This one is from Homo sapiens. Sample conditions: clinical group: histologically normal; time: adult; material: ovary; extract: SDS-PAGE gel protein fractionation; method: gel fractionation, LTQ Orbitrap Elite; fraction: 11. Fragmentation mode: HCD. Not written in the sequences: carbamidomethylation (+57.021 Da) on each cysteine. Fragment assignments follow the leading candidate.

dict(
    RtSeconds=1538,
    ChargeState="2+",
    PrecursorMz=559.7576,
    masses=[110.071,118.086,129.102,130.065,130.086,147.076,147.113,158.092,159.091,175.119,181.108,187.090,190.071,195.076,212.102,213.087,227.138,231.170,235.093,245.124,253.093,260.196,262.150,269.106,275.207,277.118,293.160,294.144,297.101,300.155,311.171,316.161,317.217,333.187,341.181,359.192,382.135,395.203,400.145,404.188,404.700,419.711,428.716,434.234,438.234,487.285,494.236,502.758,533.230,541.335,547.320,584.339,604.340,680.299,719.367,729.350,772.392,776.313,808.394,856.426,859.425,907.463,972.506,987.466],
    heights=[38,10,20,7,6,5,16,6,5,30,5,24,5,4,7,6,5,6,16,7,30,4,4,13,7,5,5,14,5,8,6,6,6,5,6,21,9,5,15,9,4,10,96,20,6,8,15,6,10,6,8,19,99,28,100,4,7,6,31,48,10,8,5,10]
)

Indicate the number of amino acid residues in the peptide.
The peptide is 10 residues long.

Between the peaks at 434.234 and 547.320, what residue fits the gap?
It works out to 113.086, which fits leucine or isoleucine (L/I) (residue mass 113.084).

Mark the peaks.
110.071: imm(H)
158.092: y1-NH3+
175.119: y1+
235.093: a2+
245.124: y2-NH3+
253.093: internal HD
262.150: y2+
269.106: internal MH
316.161: y3-NH3+
333.187: y3+
382.135: b3-H2O+
400.145: b3+
419.711: y8-H2O++
428.716: y8++
434.234: y4+
494.236: y9++
547.320: y5+
604.340: y6+
719.367: y7+
856.426: y8+
987.466: y9+

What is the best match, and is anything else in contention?
MMHDGITASR [almost certain, 99%]

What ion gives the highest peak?
The peak at m/z 719.367 is y7+: the last 7 residues (DGITASR), charge 1+.

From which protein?
Probable ATP-dependent RNA helicase DDX4 (DDX4, Q9NQI0), residues 350 to 359.

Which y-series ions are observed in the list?
y1, y2, y3, y4, y5, y6, y7, y8 and y9.

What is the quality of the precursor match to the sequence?
theoretical_mz=559.7577; error=-0.2 ppm.